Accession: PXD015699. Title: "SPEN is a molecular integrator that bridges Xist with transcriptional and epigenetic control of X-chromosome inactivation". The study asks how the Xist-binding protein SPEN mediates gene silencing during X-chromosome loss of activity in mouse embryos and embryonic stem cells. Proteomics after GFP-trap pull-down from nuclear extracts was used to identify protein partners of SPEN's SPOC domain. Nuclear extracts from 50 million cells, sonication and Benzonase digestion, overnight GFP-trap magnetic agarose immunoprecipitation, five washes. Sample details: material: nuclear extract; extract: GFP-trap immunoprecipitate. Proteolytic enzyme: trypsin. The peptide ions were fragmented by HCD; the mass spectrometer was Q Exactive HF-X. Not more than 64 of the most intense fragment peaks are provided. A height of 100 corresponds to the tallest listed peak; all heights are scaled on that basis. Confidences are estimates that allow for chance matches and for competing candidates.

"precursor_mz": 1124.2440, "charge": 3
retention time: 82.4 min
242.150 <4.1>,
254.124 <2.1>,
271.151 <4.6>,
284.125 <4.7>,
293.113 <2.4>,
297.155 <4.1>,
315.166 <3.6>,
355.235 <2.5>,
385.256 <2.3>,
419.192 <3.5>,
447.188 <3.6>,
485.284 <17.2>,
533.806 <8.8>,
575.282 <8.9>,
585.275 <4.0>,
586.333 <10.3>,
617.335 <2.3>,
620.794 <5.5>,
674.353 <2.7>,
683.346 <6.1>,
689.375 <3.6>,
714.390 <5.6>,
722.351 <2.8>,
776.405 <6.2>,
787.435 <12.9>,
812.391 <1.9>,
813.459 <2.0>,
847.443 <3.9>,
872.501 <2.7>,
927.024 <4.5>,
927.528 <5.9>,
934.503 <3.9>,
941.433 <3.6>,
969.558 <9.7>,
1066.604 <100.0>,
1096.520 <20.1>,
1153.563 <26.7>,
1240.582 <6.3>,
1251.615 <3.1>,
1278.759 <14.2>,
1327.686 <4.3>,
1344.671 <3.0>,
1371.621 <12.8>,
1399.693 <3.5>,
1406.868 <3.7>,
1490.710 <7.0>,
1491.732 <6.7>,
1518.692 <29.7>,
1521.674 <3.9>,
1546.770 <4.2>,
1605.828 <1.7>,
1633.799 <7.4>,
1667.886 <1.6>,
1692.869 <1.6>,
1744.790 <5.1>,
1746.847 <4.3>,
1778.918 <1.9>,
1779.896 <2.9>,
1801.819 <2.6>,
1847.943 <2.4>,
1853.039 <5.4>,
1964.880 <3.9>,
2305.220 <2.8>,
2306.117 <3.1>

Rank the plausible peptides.
1) NRPLSDEELDAMFPEGYKVLPPPAGYVPIR (firm)

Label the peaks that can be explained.
b2-17	254.124
b2	271.151
internal-PEG	284.125
y3	385.256
internal-PEGY	447.188
y9^2	485.284
y10^2	533.806
internal-PEGYK	575.282
b10^2	585.275
b11^2	620.794
internal-PEGYKV	674.353
b6	683.346
b7	812.391
y8	872.501
y17^2	927.024
y17^2+i	927.528
b8	941.433
y9	969.558
y10	1066.604
b19^2	1096.520
b11	1240.582
y12	1278.759
b12	1371.621
y13	1406.868
b13	1518.692
b15	1744.790
b16	1801.819
y17	1853.039
b17	1964.880

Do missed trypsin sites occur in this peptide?
Cleavage was missed after K18, for a total of 1.